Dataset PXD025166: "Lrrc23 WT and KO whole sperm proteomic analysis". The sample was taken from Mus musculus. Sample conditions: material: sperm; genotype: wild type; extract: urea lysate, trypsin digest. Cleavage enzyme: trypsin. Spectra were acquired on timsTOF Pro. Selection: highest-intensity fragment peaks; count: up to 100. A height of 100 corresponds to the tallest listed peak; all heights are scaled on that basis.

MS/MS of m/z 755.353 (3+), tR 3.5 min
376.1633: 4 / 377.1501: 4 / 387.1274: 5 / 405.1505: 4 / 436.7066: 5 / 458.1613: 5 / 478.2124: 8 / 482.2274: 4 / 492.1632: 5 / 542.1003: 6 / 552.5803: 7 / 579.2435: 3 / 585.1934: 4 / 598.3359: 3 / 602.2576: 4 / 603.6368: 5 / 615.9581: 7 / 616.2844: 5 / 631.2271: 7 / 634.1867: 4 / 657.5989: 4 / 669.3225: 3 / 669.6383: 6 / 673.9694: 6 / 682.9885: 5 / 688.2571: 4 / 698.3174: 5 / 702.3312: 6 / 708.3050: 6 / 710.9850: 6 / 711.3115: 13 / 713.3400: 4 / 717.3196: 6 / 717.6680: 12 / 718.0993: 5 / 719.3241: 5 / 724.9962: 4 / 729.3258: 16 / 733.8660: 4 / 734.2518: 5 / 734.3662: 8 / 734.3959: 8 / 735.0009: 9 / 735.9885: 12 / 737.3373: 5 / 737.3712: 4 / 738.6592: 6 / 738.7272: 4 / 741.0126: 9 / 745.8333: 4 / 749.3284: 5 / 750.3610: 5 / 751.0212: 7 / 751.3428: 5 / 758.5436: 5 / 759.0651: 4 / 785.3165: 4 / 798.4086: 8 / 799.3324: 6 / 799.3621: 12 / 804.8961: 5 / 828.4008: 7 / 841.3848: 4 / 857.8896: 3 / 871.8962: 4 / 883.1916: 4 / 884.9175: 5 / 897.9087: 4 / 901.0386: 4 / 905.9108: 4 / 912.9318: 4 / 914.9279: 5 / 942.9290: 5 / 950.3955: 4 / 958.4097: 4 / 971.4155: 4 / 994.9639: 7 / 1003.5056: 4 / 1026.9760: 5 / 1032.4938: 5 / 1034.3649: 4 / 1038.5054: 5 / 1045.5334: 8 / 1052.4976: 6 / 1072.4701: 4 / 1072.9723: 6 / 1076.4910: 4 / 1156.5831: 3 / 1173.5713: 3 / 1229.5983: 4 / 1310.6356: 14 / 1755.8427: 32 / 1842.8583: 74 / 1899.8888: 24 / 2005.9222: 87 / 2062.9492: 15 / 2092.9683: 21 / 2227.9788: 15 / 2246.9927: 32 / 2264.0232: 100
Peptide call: (cam)-NSYSC(cam)SVVHEGLHNHHTTK [weak]
Observed mass: 2263.037 Da
Peak assignments: {"y6": 737.3712, "y10": 1173.5713, "y11": 1310.6356, "y14++": 798.4086, "y15": 1755.8427, "y16": 1842.8583, "y17": 2005.9222, "y18": 2092.9683, "b16++": 958.4097, "y16-H2O++": 912.9318, "y17-NH3++": 994.9639, "b4-NH3": 492.1632, "precursor-H2O+++": 749.3284, "precursor": 2264.0232}